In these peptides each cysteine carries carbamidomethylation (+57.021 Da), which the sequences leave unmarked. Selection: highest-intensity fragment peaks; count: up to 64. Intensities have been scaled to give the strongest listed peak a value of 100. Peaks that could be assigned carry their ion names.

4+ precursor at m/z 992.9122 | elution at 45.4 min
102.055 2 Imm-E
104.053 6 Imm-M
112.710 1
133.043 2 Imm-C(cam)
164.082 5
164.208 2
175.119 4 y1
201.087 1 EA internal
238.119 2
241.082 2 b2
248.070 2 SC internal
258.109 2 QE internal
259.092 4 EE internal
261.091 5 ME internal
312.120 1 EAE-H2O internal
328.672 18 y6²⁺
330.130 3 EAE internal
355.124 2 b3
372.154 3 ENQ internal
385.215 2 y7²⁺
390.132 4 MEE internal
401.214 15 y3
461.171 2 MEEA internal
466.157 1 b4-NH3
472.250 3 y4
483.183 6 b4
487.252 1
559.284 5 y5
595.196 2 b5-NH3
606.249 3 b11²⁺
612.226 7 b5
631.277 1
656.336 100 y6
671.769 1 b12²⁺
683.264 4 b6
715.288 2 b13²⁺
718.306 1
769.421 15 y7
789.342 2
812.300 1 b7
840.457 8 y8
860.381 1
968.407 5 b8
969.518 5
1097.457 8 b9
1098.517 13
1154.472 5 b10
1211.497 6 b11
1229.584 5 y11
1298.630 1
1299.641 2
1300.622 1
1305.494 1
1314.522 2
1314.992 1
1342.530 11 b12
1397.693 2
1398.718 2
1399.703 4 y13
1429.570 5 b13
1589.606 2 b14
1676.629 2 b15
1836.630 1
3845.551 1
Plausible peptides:
1. [Gln->pyro-Glu]-QENQEAEREGGMSCSCSSGSGEASAGLMEEALPSAPER: 0.99
Modified residues: cyclisation to pyroglutamate on the N-terminus
Mass error: -0.1 ppm
Bond coverage: 23 of 37
Species: Homo sapiens
Observed mass: 3967.620 Da

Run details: This sample is of Homo sapiens origin. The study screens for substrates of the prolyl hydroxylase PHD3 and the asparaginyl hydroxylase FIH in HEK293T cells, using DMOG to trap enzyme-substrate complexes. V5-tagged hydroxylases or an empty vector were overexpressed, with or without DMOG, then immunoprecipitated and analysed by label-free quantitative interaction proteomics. Experimental condition: strain: HEK293T; medium: DMEM with 10% fetal calf serum and 2 mM glutamine; method: Q Exactive, HCD, label-free. The proteins underwent trypsin digestion. The peptide ions were fragmented by HCD.